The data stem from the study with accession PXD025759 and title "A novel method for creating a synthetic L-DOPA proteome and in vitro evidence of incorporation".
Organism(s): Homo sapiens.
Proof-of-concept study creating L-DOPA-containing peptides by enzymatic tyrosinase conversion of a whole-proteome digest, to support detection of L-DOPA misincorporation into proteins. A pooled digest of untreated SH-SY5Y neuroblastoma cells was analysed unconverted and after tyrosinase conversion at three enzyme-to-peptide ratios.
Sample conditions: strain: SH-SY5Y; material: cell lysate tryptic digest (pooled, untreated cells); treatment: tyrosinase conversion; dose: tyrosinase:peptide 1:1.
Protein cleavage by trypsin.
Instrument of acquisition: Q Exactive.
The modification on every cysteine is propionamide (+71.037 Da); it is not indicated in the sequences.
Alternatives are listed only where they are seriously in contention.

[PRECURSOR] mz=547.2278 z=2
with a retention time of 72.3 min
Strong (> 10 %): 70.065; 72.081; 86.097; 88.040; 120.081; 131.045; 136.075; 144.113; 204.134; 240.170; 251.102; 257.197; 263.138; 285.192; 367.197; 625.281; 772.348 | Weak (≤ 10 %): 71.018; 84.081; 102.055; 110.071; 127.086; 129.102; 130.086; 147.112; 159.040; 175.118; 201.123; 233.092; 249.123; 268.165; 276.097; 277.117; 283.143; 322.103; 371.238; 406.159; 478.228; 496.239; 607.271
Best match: (carb)-DYFEEYGK [0.90]
Mods: carbamylation on the N-terminus
Elemental formula: C50H64N10O18
Precursor mass error: +1.0 ppm
Explained intensity: 53%
Backbone bonds with an ion: 7 of 7
Species: Homo sapiens
Order not fixed by the main ion series: none
Peak assignments: 147.11 = y1; 204.13 = y2; 367.20 = y3; 496.24 = y4; 625.28 = y5; 772.35 = y6; 159.04 = b1; 322.10 = b2; 129.10 = y1-H2O; 130.09 = y1-NH3; 478.23 = y4-H2O; 607.27 = y5-H2O; 131.05 = a1; 249.12 = internal-FE-CO; 277.12 = internal-FE; 406.16 = internal-FEE; 84.08 = imm K-NH3; 88.04 = imm D; 102.06 = imm E; 120.08 = imm F; 136.08 = imm Y